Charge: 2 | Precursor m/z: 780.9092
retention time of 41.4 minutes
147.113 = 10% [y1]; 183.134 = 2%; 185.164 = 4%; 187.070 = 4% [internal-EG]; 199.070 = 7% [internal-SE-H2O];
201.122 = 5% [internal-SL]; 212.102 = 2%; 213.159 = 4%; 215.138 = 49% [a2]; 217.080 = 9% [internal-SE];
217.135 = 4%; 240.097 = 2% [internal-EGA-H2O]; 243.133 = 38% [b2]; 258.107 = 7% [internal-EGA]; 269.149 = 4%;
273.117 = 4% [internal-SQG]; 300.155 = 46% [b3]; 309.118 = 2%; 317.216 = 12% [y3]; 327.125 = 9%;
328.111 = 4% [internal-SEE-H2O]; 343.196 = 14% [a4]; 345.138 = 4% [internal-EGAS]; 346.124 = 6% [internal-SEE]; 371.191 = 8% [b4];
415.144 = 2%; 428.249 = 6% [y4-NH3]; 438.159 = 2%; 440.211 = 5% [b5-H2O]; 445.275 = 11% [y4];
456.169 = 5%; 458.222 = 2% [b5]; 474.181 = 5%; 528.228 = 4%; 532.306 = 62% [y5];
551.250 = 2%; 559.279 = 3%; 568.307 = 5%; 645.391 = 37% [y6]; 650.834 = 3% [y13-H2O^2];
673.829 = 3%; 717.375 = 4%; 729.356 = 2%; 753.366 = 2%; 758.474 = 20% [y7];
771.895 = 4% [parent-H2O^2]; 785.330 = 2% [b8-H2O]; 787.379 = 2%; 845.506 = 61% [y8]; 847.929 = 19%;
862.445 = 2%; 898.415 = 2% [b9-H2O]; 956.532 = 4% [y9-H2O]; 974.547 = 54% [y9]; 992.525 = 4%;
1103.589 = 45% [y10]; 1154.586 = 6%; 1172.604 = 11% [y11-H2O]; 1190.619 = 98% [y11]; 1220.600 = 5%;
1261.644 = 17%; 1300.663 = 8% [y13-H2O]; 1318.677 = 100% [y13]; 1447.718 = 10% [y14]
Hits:
  LEGASEESLLSQGLK | 99%
PTMs: none
Molecular formula: C66H113N17O26
Error: -0.3 ppm
Backbone bonds with an ion: 13 of 14
Protein: DUF7798 domain-containing protein (At2g15860, A0A178VMJ6)
Protein positions: 124-138
Organism: Arabidopsis thaliana
Order not shown by the fragments: G13-L14

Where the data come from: Organism: Arabidopsis thaliana. The protease here was trypsin.